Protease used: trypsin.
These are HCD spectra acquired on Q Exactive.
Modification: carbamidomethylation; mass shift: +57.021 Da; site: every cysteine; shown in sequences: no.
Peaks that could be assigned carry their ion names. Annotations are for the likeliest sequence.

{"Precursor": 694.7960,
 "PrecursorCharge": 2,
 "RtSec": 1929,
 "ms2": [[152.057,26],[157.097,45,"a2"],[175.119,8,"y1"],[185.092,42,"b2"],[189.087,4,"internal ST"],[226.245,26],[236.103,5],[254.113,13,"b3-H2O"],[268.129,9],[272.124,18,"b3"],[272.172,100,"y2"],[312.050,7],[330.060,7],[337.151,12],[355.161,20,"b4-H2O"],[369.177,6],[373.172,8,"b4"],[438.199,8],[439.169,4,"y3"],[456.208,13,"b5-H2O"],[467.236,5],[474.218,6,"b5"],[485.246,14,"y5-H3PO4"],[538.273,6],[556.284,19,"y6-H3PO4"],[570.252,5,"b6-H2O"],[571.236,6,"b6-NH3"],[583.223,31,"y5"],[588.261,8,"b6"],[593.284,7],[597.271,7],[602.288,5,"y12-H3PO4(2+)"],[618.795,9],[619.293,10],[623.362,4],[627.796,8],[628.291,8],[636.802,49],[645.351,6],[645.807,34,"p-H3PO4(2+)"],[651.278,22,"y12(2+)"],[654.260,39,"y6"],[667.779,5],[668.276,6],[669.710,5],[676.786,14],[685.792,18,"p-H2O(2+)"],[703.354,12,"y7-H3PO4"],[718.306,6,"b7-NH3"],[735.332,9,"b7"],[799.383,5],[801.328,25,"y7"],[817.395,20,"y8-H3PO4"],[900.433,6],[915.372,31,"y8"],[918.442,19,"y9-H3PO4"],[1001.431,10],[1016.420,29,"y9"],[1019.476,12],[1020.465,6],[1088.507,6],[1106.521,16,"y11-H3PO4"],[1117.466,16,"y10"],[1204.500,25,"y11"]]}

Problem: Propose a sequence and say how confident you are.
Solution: SPSTTNFAGSS[+79.9663]PR
P(correct): 0.98

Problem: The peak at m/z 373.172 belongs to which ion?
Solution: The ion b4 gives the peak at m/z 373.172; it corresponds to the first 4 residues (SPST), charge 1+.

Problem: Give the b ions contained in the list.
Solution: b2, b3, b4, b5, b6 and b7.

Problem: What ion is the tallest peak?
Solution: m/z 272.172 is y2: the last 2 residues (PR), charge 1+.

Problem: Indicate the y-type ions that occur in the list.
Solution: y1, y2, y3, y5, y6, y7, y8, y9, y10, y11 and y12.